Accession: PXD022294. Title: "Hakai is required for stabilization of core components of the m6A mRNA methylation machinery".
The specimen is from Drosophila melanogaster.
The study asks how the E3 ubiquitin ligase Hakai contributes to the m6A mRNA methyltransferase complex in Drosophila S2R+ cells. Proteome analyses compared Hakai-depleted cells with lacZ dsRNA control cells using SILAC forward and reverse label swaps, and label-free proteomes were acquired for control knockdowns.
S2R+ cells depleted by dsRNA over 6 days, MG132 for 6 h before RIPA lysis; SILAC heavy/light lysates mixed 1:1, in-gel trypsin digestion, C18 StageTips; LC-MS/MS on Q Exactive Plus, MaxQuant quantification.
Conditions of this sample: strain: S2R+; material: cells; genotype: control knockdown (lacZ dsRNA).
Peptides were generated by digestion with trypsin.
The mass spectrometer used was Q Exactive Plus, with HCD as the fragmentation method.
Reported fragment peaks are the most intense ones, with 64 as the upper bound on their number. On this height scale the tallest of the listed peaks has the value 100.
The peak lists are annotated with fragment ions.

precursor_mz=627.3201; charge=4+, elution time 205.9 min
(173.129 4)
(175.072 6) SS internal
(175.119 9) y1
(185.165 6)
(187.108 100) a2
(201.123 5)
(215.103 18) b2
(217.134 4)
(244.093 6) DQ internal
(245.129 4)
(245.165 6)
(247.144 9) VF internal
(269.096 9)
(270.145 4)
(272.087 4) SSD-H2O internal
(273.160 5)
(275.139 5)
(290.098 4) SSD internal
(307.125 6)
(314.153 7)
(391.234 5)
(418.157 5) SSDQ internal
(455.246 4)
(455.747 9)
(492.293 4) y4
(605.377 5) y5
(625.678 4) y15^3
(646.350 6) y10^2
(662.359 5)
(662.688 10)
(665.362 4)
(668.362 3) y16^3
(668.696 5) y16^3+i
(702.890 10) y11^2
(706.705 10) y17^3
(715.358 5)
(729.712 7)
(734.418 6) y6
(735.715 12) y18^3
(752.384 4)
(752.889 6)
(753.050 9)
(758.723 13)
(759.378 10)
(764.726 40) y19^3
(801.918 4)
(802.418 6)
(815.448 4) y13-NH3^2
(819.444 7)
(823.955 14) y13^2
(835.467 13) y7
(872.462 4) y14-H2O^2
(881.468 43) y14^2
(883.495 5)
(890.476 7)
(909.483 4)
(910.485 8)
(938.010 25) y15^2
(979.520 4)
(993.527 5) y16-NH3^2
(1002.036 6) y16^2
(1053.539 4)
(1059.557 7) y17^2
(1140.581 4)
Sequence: DVSSDQLDEILRYHTEIVFAR (0.99)
Elemental formula: C110H172N30O37; Precursor error: +0.5 ppm; Matched intensity: 65%; Neutral mass: 2505.251 Da